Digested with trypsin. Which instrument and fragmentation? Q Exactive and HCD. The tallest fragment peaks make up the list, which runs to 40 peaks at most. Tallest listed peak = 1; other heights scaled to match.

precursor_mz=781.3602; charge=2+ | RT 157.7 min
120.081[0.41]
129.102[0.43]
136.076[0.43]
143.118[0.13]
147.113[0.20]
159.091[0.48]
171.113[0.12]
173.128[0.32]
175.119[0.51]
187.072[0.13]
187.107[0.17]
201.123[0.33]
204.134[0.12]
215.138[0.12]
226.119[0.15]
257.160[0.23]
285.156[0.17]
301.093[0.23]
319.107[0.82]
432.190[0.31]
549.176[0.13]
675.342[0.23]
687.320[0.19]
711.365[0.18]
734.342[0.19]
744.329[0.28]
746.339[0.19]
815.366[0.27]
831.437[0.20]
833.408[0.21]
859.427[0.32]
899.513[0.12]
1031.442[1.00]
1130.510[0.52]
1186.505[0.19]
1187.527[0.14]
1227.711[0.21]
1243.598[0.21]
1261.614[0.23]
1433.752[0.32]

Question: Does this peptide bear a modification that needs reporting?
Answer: Yes, the peptide is modified: carbamidomethylation on C1.

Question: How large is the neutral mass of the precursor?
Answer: Subtract 1.00728 from the m/z and multiply the result by 2: 1560.706 Da.

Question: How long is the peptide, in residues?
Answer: Residue count: 14.

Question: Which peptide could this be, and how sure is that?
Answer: C(+57.02)SALVSEAGSYFDR
Reliability: 0.90

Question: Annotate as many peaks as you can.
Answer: 175.12 y1, 744.33 y6, 815.37 y7, 1031.44 y9, 1130.51 y10, 1243.60 y11, 319.11 b3, 432.19 b4, 301.09 b3-H2O, 187.11 internal-VS, 120.08 Imm-F, 136.08 Imm-Y

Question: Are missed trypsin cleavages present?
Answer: Zero missed sites.

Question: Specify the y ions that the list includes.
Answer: y1, y6, y7, y9, y10 and y11.

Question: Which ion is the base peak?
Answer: The peak at m/z 1031.442 is the ion y9, which here means the last 9 residues (SEAGSYFDR), charge 1+.

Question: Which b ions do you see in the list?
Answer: b3 and b4.